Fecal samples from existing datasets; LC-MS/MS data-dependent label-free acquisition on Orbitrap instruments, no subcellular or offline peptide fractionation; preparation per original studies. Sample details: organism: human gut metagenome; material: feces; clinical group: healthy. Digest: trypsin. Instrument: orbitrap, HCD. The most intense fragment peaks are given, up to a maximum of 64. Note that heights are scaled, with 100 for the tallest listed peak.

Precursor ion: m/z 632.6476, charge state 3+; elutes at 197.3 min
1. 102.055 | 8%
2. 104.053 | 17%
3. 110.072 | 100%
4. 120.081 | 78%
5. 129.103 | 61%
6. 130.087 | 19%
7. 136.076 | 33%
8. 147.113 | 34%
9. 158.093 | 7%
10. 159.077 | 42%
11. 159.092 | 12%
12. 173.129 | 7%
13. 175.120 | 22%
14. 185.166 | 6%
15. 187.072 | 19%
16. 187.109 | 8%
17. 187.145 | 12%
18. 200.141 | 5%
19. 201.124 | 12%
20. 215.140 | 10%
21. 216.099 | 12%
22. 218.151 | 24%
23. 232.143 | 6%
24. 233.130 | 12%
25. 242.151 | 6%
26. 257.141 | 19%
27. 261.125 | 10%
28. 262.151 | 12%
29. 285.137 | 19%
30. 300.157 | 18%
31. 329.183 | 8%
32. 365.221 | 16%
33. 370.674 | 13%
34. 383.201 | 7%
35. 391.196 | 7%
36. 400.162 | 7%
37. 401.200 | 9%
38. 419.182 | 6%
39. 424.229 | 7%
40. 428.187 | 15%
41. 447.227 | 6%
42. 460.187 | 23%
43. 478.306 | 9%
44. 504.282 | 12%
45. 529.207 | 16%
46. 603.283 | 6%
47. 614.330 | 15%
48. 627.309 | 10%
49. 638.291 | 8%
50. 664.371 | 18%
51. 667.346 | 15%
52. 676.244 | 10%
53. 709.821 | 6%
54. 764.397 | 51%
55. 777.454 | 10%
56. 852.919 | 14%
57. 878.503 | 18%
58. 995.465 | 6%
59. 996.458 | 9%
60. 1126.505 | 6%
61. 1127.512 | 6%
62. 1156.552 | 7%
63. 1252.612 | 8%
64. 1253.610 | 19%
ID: HFDEM[Oxidation]KDVTIADLFAK
Confidence: high, 99%
Monoisotopic mass: 1894.9135 Da
Matched intensity: 61%
Peak labels: 147.113 is y(1) | 218.151 is y(2) | 365.221 is y(3) | 478.306 is y(4) | 664.371 is y(6) | 777.454 is y(7) | 878.503 is y(8) | 285.137 is b(2) | 400.162 is b(3) | 529.207 is b(4) | 676.244 is b(5) | 460.187 is b(7)^2+ | 709.821 is b(12)^2+ | 129.103 is y(1)-H2O | 130.087 is y(1)-NH3 | 200.141 is y(2)-H2O | 201.124 is y(2)-NH3 | 257.141 is a(2) | 159.077 is int AD-CO | 187.072 is int AD | 187.145 is int TI-CO | 215.140 is int TI | 300.157 is int IAD | 447.227 is int ADLF | 102.055 is imm. E | 104.053 is imm. M | 110.072 is imm. H | 120.081 is imm. F